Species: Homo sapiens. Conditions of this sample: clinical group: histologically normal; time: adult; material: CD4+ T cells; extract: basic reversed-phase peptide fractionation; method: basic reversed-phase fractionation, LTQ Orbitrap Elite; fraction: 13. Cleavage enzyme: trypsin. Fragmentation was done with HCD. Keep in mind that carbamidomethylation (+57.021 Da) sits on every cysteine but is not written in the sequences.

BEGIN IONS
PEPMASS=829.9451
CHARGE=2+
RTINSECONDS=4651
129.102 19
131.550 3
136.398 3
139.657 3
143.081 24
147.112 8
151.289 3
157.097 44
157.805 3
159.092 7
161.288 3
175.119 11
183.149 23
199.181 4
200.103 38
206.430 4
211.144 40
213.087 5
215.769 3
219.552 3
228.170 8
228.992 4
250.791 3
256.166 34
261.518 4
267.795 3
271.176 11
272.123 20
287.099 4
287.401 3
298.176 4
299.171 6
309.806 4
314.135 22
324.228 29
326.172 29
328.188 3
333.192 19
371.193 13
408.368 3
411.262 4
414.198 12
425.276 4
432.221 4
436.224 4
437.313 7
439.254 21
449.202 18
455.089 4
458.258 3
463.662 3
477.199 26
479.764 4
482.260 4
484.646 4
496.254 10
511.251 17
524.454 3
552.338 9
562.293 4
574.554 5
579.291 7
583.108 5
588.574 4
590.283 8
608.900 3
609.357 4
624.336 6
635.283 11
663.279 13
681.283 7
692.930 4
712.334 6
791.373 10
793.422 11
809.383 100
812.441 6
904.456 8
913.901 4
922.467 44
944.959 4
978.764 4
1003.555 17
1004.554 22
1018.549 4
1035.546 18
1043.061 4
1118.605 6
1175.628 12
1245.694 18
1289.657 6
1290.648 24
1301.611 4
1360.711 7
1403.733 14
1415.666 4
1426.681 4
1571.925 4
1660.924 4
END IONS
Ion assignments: 147.112 y1 +K, 333.192 y2 +W, 496.254 y3 +Y, 712.334 y5 +TD, 809.383 y6 +P, 922.467 y7 +I, 1035.546 y8 +I, 1245.694 y10 +PL, 1360.711 y11 +D, 143.081 b1 +[+43.0058]-V, 200.103 b2 +G, 299.171 b3 +V, 414.198 b4 +D, 511.251 b5 +P, 624.336 b6 +L, 129.102 y1-H2O, 791.373 y6-H2O, 904.456 y7-H2O, 271.176 a3, 272.123 internal GVD, 314.135 internal PTD, 324.228 internal PLI, 326.172 internal DPL, 425.276 internal IIPT, 437.313 internal PLII, 439.254 internal DPLI, 477.199 internal PTDY, 663.279 internal PTDYW, 159.092 imm W
Top hit: [+43.0058]-VGVDPLIIPTDYWK, probability 99%
PTMs: carbamylation on the N-terminus | Calculated monoisotopic mass: 1657.8716 Da | Error: +2.5 ppm | Share of listed intensity explained: 51% | Cleavages seen: 12 of 13 | Source protein: Xaa-Pro aminopeptidase 1 (XPNPEP1, Q9NQW7) | Protein's organism: Homo sapiens | Observed mass: 1657.876 Da | Residues the ladder does not order: T10-D11